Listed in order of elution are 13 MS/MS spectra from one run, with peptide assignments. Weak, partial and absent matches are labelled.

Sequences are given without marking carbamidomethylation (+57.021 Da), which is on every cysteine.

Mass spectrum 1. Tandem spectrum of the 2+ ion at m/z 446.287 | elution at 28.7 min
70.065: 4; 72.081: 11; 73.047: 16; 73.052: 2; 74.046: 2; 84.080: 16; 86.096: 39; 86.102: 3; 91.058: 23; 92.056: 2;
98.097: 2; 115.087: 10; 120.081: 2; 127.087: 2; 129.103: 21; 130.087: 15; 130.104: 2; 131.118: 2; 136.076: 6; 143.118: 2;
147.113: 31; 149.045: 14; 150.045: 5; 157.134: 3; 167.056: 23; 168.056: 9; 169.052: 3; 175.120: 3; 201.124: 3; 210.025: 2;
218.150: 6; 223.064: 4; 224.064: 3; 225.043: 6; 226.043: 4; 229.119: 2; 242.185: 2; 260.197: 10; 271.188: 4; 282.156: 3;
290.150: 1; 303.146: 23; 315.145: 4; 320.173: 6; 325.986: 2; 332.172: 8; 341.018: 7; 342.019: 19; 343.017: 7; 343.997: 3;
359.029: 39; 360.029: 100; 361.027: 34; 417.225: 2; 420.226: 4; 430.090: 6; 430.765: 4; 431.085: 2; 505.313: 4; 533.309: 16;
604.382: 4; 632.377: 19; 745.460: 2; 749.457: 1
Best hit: K[Methyl]GGYIVIK
P(correct): 99%
Runners-up: n/a
Modified residues: methylation on K1
Chemical formula: C43H74N10O10
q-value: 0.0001
Protein match: Translation initiation factor 5A C-terminal domain-containing protein (Esi_0000_0612, D8LBS0)
Residues: 70-77
Protein's organism: Ectocarpus siliculosus
Measured neutral mass: 890.559 Da
Order not shown by the fragments: G2-Y4
Annotated peaks:
147.113 → y(1)
260.197 → y(2)
749.457 → y(7)
420.226 → b(4)
533.309 → b(5)
632.377 → b(6)
745.460 → b(7)
129.103 → y(1)-18
130.087 → y(1)-17
242.185 → y(2)-18
505.313 → a(5)
604.382 → a(6)
72.081 → immonium V
84.080 → immonium K-17
86.096 → immonium L/I
136.076 → immonium Y
130.104 → y(1)-18 iso1

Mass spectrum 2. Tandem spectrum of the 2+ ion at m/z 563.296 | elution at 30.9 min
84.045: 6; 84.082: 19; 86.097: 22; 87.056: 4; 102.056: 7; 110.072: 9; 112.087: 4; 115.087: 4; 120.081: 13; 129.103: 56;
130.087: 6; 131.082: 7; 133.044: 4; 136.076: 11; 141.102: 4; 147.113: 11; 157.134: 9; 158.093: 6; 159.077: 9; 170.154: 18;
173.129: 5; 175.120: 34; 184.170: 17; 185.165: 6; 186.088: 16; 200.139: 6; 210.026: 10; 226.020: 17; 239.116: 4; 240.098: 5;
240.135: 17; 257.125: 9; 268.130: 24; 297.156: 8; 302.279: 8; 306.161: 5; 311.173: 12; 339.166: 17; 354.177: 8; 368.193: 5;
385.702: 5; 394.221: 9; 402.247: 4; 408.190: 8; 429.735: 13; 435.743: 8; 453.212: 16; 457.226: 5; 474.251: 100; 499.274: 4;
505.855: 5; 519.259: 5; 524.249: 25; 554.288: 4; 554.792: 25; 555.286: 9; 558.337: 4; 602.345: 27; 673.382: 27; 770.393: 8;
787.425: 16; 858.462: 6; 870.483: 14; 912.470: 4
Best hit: [Gln->pyro-Glu]-QGVANAKPAMR
P(correct): 99%
Runners-up: n/a
Modified residues: cyclisation to pyroglutamate on the N-terminus
Chemical formula: C47H80N16O14S
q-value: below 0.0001
Protein match: Chromatin target of PRMT1 protein C-terminal domain-containing protein (Esi_0159_0036, D7FLE1)
Residues: 40-50
Protein's organism: Ectocarpus siliculosus
Measured neutral mass: 1124.577 Da
Order not shown by the fragments: Q1-V3, P8-A9
Annotated peaks:
175.120 → y(1)
306.161 → y(2)
474.251 → y(4)
602.345 → y(5)
673.382 → y(6)
787.425 → y(7)
394.221 → y(7)^2
858.462 → y(8)
429.735 → y(8)^2
268.130 → b(3)
339.166 → b(4)
453.212 → b(5)
524.249 → b(6)
158.093 → y(1)-17
457.226 → y(4)-17
770.393 → y(7)-17
385.702 → y(7)-17^2
84.045 → a(1)
240.135 → a(3)
311.173 → a(4)
554.288 → precursor-18^2
186.088 → internal AN
200.139 → internal AK
257.125 → internal ANA
84.082 → immonium K-17
87.056 → immonium N
112.087 → immonium R-17

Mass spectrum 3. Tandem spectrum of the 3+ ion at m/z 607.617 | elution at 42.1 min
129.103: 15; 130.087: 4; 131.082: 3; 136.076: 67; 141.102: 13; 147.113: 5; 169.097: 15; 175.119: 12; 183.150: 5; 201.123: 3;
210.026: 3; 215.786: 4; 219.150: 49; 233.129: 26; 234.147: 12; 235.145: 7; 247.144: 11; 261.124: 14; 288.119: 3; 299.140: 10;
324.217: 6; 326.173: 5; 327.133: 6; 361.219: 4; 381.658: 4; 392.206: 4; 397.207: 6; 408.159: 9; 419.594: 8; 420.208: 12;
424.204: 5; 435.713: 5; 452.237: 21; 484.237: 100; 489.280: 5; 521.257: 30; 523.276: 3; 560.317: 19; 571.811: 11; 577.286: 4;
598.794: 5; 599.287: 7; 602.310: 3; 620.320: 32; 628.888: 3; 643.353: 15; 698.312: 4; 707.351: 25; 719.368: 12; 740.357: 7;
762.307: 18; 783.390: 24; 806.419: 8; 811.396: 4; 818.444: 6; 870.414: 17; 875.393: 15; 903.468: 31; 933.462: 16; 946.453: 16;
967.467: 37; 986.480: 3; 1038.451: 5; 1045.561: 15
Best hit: M[Oxidation]DDKQAGIYYVTGESK
P(correct): 99%
Runners-up: n/a
Modified residues: oxidation on M1
Chemical formula: C78H121N19O29S
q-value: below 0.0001
Protein match: Heat shock protein 90 (HSP2, D7FJU9)
Residues: 467-482
Protein's organism: Ectocarpus siliculosus
Measured neutral mass: 1819.829 Da
Order not shown by the fragments: M1-G7, G13-E14
Annotated peaks:
147.113 → y(1)
234.147 → y(2)
420.208 → y(4)
521.257 → y(5)
620.320 → y(6)
783.390 → y(7)
946.453 → y(8)
762.307 → b(7)
381.658 → b(7)^2
875.393 → b(8)
1038.451 → b(9)
129.103 → y(1)-18
130.087 → y(1)-17
602.310 → y(6)-18
698.312 → b(7)-64
811.396 → b(8)-64
288.119 → internal TGE
136.076 → immonium Y
Further peaks fit a co-eluting peptide: FVPYM[Oxidation]AQSVR [z=2] - y(1) 175.119, b(2) 247.144, y(3) 361.219, y(4) 489.280, y(5) 560.317, y(6) 707.351, y(7) 870.414, y(8) 967.467

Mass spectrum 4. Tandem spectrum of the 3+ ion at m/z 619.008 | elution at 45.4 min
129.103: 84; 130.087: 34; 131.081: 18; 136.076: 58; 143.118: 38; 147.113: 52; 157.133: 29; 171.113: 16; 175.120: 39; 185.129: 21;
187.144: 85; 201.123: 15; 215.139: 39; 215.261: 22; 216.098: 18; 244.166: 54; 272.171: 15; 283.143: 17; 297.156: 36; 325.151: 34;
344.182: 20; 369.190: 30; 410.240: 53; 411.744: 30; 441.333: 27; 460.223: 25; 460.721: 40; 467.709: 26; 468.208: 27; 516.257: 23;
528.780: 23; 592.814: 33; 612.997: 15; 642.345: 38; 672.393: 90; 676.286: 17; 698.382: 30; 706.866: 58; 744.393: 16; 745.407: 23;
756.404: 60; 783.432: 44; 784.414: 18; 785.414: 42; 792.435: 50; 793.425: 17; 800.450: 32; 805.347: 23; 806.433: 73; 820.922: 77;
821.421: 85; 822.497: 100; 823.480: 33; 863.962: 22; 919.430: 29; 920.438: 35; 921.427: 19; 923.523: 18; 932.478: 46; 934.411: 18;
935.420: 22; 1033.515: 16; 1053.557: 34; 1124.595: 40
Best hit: AVERLESFTPDRPLPK
P(correct): 90%
Runners-up: n/a
Modified residues: none
Chemical formula: C83H135N23O25
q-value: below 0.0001
Protein match: D-3-phosphoglycerate dehydrogenase (PDGH, D7FLK7)
Residues: 800-815
Protein's organism: Ectocarpus siliculosus
Measured neutral mass: 1854.002 Da
Order not shown by the fragments: A1-V2, E3-E6, P10-L14
Annotated peaks:
147.113 → y(1)
244.166 → y(2)
411.744 → y(7)^2
923.523 → y(8)
171.113 → b(2)
698.382 → b(6)
785.414 → b(7)
932.478 → b(8)
806.433 → b(14)^2
129.103 → y(1)-18
130.087 → y(1)-17
1053.557 → y(9)-17
143.118 → a(2)
612.997 → precursor-18^3
369.190 → internal PDR

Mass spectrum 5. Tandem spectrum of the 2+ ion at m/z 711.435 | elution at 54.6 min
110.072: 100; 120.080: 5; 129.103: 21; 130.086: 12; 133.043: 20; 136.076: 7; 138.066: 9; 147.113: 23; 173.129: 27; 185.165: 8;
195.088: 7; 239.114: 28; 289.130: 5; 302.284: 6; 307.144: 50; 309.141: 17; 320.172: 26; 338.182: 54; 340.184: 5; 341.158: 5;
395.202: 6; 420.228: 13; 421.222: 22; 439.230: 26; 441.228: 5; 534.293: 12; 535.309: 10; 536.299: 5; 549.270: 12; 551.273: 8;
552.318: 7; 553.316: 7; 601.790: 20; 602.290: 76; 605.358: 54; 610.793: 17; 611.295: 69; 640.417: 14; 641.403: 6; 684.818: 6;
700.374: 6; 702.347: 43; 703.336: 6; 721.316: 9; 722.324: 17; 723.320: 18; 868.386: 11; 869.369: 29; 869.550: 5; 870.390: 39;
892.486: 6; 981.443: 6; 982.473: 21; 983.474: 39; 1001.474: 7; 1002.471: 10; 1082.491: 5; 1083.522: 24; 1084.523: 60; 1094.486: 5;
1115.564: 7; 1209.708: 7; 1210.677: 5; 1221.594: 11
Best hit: IVPGWTKPIVVGR
P(correct): 90%
Runners-up: n/a
Modified residues: none
Chemical formula: C68H112N18O15
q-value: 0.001
Protein match: Isocitrate dehydrogenase [NADP] (Esi_0048_0101, D7G2Q2)
Residues: 162-174
Protein's organism: Ectocarpus siliculosus
Measured neutral mass: 1420.855 Da
Order not shown by the fragments: I1-V2, P3-W5, T6-K7, P8-R13
Annotated peaks:
640.417 → y(6)
869.550 → y(8)
1209.708 → y(11)
605.358 → y(11)^2
553.316 → b(5)
535.309 → b(5)-18
185.165 → a(2)
Further peaks fit a co-eluting peptide: SLHTLFGDELCK [z=2] - y(1) 147.113, y(2) 307.144, b(3) 338.182, y(3) 420.228, b(4) 439.230, y(4) 549.270, y(6) 721.316, y(7) 868.386

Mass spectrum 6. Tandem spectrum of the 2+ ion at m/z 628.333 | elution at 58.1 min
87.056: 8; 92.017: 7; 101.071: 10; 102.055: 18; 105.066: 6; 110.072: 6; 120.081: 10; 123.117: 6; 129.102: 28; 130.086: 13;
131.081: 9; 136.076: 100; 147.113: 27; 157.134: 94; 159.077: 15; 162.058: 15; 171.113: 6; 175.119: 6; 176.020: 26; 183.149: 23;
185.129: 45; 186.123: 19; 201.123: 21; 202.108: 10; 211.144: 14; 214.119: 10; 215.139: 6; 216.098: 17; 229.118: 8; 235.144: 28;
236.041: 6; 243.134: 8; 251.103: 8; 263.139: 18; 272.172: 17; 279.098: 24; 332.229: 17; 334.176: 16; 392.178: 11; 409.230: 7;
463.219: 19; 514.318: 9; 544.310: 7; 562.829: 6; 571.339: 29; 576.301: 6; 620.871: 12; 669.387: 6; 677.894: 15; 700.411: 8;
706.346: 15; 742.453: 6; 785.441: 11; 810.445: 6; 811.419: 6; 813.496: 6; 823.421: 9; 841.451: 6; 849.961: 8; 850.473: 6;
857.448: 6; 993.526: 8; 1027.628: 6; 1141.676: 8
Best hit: VYAVGLYVDEK
P(correct): 90%
Runners-up: n/a
Modified residues: none
Chemical formula: C59H90N12O18
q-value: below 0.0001
Protein match: Chalcone Isomerase (CHI, D7FP06)
Residues: 73-83
Protein's organism: Ectocarpus siliculosus
Measured neutral mass: 1254.651 Da
Order not shown by the fragments: V1-Y2, G5-E10
Annotated peaks:
147.113 → y(1)
823.421 → y(7)
993.526 → y(9)
263.139 → b(2)
334.176 → b(3)
129.102 → y(1)-18
130.086 → y(1)-17
235.144 → a(2)
102.055 → immonium E
136.076 → immonium Y

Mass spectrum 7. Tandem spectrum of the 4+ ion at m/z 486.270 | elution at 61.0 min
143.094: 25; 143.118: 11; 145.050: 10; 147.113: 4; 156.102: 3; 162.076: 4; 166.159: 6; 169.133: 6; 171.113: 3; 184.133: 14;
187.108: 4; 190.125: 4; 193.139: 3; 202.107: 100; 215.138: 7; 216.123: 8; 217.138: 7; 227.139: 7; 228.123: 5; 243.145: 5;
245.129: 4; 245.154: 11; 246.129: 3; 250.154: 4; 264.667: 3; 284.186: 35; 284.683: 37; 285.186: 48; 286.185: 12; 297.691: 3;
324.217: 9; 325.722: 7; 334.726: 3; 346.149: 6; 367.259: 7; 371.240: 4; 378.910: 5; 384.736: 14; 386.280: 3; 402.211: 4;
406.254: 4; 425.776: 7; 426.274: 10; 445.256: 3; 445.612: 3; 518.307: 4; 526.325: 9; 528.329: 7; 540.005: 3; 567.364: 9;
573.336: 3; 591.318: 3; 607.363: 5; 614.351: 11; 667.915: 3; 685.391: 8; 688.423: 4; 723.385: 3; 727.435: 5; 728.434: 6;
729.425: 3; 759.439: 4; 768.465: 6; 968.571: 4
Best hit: AVDSNKALLGHLMFVAQK
P(correct): 60%
Runners-up: n/a
Measured neutral mass: 1941.051 Da
Annotated peaks:
147.113 → y(1)
723.385 → y(6)
728.434 → y(13)^2
591.318 → y(16)^3
171.113 → b(2)
143.118 → a(2)

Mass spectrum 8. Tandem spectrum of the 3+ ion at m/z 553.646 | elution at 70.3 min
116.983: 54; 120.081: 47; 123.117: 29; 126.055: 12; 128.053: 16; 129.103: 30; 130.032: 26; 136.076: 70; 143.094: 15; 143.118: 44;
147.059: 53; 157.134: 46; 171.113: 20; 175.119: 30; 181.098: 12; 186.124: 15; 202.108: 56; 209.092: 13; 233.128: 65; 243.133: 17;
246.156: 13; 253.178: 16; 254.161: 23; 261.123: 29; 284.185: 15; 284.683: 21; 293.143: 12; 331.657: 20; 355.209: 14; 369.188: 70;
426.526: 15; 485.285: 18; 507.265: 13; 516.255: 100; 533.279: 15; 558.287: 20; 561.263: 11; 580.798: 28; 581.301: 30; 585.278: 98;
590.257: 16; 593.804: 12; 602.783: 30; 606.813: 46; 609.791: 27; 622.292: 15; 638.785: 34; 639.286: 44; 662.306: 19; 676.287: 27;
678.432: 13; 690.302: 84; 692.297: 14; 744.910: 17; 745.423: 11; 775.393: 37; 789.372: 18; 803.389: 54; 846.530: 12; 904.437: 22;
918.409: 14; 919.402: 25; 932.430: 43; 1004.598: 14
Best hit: AVADNDVKLLLGFQR
P(correct): 90%
Runners-up: n/a
Modified residues: none
Chemical formula: C74H123N21O22
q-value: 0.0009
Protein match: Inositol 2-dehydrogenase (Esi_0249_0030, D7FTB5)
Residues: 160-174
Protein's organism: Ectocarpus siliculosus
Measured neutral mass: 1657.916 Da
Order not shown by the fragments: A1-V2, A3-K8, G12-Q14
Annotated peaks:
175.119 → y(1)
507.265 → y(4)
846.530 → y(7)
744.910 → y(13)^2
171.113 → b(2)
143.118 → a(2)
120.081 → immonium F

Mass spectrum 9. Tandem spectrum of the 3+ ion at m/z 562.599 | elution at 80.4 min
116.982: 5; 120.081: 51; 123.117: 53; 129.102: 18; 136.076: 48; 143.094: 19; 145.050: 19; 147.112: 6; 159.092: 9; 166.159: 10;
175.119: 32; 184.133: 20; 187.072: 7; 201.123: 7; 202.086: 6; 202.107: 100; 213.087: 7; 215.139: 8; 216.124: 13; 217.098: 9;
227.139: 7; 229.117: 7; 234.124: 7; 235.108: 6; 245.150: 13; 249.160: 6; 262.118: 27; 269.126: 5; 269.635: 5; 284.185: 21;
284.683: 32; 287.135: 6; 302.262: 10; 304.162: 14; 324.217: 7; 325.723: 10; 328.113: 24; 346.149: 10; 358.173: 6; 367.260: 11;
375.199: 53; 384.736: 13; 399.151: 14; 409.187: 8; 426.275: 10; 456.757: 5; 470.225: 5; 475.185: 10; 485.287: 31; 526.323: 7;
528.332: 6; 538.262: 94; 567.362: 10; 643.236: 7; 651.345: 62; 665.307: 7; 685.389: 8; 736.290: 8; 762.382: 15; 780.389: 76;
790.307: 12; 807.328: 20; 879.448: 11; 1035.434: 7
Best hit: FNFPDDAVELYAER
P(correct): 99%
Runners-up: n/a
Modified residues: none
Chemical formula: C77H108N18O25
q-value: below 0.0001
Protein match: 40S ribosomal protein S3 (Esi_0073_0071, D7G6B0)
Residues: 73-86
Protein's organism: Ectocarpus siliculosus
Measured neutral mass: 1684.775 Da
Order not shown by the fragments: F1-N2, P4-D6
Annotated peaks:
175.119 → y(1)
304.162 → y(2)
375.199 → y(3)
538.262 → y(4)
269.635 → y(4)^2
651.345 → y(5)
780.389 → y(6)
262.118 → b(2)
409.187 → b(3)
736.290 → b(6)
807.328 → b(7)
1035.434 → b(9)
287.135 → y(2)-17
358.173 → y(3)-17
762.382 → y(6)-18
790.307 → b(7)-17
234.124 → a(2)
187.072 → internal DA
201.123 → internal VE-28
213.087 → internal PD
229.117 → internal VE
235.108 → internal YA
328.113 → internal PDD
399.151 → internal PDDA
475.185 → internal FPDD
120.081 → immonium F
136.076 → immonium Y

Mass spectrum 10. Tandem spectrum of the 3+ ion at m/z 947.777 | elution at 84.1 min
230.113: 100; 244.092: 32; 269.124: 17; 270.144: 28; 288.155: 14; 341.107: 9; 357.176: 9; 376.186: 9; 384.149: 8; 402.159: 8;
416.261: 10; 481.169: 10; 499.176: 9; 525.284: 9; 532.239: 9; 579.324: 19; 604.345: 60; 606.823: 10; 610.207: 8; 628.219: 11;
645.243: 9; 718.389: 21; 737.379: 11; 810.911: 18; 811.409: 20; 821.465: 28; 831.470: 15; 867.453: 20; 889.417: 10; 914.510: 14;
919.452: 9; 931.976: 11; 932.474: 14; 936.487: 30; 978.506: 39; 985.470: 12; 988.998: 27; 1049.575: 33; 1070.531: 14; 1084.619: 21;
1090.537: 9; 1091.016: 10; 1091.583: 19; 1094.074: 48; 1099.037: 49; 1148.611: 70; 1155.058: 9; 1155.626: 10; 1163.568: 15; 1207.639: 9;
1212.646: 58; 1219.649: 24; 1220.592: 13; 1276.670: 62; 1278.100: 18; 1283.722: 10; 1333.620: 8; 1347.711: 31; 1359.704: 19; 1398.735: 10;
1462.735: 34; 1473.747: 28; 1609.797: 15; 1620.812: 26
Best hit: GTQDNEGYNELFNFYLDNKYQLR
P(correct): 99%
Runners-up: n/a
Modified residues: none
Chemical formula: C127H181N33O42
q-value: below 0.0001
Protein match: Sedoheptulose-bisphosphatase (SBP, D7FKR0)
Residues: 261-283
Protein's organism: Ectocarpus siliculosus
Measured neutral mass: 2840.309 Da
Order not shown by the fragments: G1-Q3, N18-K19, Q21-R23
Annotated peaks:
416.261 → y(3)
579.324 → y(4)
821.465 → y(6)
936.487 → y(7)
1049.575 → y(8)
525.284 → y(8)^2
1212.646 → y(9)
606.823 → y(9)^2
1359.704 → y(10)
1473.747 → y(11)
737.379 → y(11)^2
1620.812 → y(12)
810.911 → y(12)^2
867.453 → y(13)^2
931.976 → y(14)^2
988.998 → y(15)^2
1070.531 → y(16)^2
1099.037 → y(17)^2
1163.568 → y(18)^2
1220.592 → y(19)^2
1278.100 → y(20)^2
402.159 → b(4)
645.243 → b(6)
919.452 → y(7)-17
1090.537 → y(17)-17^2
1155.058 → y(18)-17^2
1333.620 → y(21)-17^2
269.124 → b(3)-18
384.149 → b(4)-18
499.176 → b(5)-17
628.219 → b(6)-17
230.113 → internal TQ
244.092 → internal QD
357.176 → internal NEL
811.409 → y(12)^2 iso1
932.474 → y(14)^2 iso1

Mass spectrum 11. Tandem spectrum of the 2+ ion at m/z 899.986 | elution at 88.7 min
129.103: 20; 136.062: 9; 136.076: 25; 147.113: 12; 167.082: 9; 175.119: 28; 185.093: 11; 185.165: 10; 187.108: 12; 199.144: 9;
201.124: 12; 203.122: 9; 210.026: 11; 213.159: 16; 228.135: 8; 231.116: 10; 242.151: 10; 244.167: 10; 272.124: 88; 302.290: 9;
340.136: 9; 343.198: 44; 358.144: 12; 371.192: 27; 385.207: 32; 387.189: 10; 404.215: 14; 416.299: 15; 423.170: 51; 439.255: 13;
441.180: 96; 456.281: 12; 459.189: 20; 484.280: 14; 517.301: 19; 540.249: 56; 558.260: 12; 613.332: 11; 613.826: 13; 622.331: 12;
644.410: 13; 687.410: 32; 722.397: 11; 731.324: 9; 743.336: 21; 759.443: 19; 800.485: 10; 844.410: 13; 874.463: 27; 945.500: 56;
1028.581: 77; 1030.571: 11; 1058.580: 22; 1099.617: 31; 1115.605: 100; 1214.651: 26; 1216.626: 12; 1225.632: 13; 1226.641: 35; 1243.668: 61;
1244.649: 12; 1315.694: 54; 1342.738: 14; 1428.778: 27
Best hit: VGDVLTDAPMIGLLQEK
P(correct): 99%
Runners-up: n/a
Modified residues: none
Chemical formula: C79H135N19O26S
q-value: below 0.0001
Protein match: Uncharacterized protein (Esi_0023_0016, D8LIT4)
Residues: 57-73
Protein's organism: Ectocarpus siliculosus
Measured neutral mass: 1797.957 Da
Order not shown by the fragments: V1-D3, P9-M10, G12-L13, Q15-E16
Annotated peaks:
147.113 → y(1)
404.215 → y(3)
517.301 → y(4)
687.410 → y(6)
800.485 → y(7)
1028.581 → y(9)
1099.617 → y(10)
1214.651 → y(11)
1315.694 → y(12)
1428.778 → y(13)
272.124 → b(3)
371.192 → b(4)
484.280 → b(5)
387.189 → y(3)-17
129.103 → a(2)
343.198 → a(4)
456.281 → a(5)
385.207 → internal GDVL

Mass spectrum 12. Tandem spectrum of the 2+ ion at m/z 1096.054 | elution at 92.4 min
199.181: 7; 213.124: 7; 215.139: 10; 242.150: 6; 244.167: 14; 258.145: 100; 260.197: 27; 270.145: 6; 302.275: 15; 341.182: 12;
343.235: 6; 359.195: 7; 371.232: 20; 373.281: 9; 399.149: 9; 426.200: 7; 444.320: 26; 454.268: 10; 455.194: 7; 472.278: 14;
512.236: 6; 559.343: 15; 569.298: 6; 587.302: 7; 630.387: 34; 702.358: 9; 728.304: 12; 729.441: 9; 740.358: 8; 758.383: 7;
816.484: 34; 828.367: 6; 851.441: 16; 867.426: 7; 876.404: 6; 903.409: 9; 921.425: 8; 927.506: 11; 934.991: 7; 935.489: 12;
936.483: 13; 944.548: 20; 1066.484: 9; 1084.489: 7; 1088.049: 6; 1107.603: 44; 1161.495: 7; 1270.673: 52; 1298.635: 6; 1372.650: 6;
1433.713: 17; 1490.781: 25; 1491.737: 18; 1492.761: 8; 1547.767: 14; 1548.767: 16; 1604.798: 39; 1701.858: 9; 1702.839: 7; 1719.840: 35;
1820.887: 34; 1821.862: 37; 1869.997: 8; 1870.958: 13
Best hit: SGLLTDGGGYYYQSVADAILK
P(correct): 99%
Runners-up: n/a
Modified residues: none
Chemical formula: C99H151N23O33
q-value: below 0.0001
Protein match: glycerophosphodiester phosphodiesterase (Esi_0132_0008, D8LEK2)
Residues: 356-376
Protein's organism: Ectocarpus siliculosus
Measured neutral mass: 2190.093 Da
Order not shown by the fragments: S1-L3, L20-K21
Annotated peaks:
260.197 → y(2)
373.281 → y(3)
444.320 → y(4)
559.343 → y(5)
630.387 → y(6)
729.441 → y(7)
816.484 → y(8)
944.548 → y(9)
1107.603 → y(10)
1270.673 → y(11)
1433.713 → y(12)
1490.781 → y(13)
1547.767 → y(14)
1604.798 → y(15)
1719.840 → y(16)
1820.887 → y(17)
258.145 → b(3)
371.232 → b(4)
472.278 → b(5)
587.302 → b(6)
758.383 → b(9)
921.425 → b(10)
1084.489 → b(11)
927.506 → y(9)-17
454.268 → b(5)-18
569.298 → b(6)-18
740.358 → b(9)-18
903.409 → b(10)-18
1066.484 → b(11)-18
343.235 → a(4)
215.139 → internal LT
455.194 → internal YYQ
1548.767 → y(14) iso1

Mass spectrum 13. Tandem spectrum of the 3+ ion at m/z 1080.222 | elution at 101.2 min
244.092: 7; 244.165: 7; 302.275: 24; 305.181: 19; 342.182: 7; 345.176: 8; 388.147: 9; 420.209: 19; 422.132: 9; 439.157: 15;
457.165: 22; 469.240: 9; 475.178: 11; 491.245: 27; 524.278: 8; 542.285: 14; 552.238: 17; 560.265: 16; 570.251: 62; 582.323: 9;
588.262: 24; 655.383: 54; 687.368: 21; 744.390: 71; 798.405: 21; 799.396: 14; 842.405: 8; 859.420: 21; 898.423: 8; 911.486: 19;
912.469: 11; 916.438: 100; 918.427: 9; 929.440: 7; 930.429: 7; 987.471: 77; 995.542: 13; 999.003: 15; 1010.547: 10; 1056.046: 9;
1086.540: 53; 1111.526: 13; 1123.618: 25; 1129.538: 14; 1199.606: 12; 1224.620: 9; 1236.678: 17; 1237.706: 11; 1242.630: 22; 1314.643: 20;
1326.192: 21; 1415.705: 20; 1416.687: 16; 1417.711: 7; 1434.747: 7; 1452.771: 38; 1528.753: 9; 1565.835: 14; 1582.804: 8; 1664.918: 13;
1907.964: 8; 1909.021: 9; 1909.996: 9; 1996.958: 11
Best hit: SGGEGSIPPFTVLPSGVQITDIVAGDGPVADTGK
P(correct): 99%
Runners-up: n/a
Modified residues: none
Chemical formula: C142H228N36O50
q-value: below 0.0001
Protein match: peptidylprolyl isomerase (Esi_0125_0019, D7FIZ9)
Residues: 97-130
Protein's organism: Ectocarpus siliculosus
Measured neutral mass: 3237.644 Da
Order not shown by the fragments: S1-G5, P8-F10, T11-V12, P14-V17, Q18-I19, P28-V29, T32-K34
Annotated peaks:
305.181 → y(3)
420.209 → y(4)
491.245 → y(5)
687.368 → y(7)
744.390 → y(8)
859.420 → y(9)
916.438 → y(10)
987.471 → y(11)
1086.540 → y(12)
1199.606 → y(13)
1314.643 → y(14)
1415.705 → y(15)
999.003 → y(21)^2
1326.192 → y(27)^2
388.147 → b(5)
475.178 → b(6)
588.262 → b(7)
929.440 → b(10)
1129.538 → b(12)
1242.630 → b(13)
1582.804 → b(17)
898.423 → y(10)-18
457.165 → b(6)-18
570.251 → b(7)-18
1111.526 → b(12)-18
1224.620 → b(13)-18
1907.964 → b(20)-17
560.265 → a(7)
244.092 → internal GGE
342.182 → internal PPF
469.240 → internal PSGVQ
582.323 → internal PSGVQI
655.383 → internal PPFTVL

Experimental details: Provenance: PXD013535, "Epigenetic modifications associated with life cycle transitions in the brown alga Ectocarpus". The sample was obtained from Ectocarpus siliculosus. The digestion used trypsin. Which instrument and fragmentation? Q Exactive HF-X and HCD.